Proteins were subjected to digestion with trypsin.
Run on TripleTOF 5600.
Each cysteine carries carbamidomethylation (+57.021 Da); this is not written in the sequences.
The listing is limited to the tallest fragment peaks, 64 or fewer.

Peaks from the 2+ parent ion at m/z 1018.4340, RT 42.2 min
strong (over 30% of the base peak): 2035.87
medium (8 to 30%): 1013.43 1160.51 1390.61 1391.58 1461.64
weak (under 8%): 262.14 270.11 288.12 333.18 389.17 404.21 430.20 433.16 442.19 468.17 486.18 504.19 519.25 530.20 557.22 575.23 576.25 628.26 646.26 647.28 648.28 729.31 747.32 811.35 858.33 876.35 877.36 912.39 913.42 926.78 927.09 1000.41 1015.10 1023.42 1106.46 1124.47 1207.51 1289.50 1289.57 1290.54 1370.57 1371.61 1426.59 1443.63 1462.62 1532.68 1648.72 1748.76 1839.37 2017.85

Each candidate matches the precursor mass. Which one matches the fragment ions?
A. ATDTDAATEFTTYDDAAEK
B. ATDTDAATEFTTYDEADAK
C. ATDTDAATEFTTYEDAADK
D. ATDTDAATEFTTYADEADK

C, peptide ATDTDAATEFTTYEDAADK. Per candidate, the matched b and y ions number 19 for A, 21 for B, 23 for C and 21 for D.

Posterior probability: 0.99
Labelled peaks:
- 262.14: y2
- 288.12: b3
- 333.18: y3
- 389.17: b4
- 404.21: y4
- 433.16: int TDTD
- 486.18: b5-H2O
- 504.19: b5
- 519.25: y5
- 557.22: b6-H2O
- 575.23: b6
- 628.26: b7-H2O
- 646.26: b7
- 648.28: y6
- 729.31: b8-H2O
- 747.32: b8
- 811.35: y7
- 858.33: b9-H2O
- 876.35: b9
- 912.39: y8
- 1013.43: y9
- 1023.42: b10
- 1106.46: b11-H2O
- 1124.47: b11
- 1160.51: y10
- 1207.51: b12-H2O
- 1289.57: y11
- 1370.57: b13-H2O
- 1390.61: y12
- 1443.63: y13-H2O
- 1461.64: y13
- 1532.68: y14
- 1748.76: y16
- 2035.87: precursor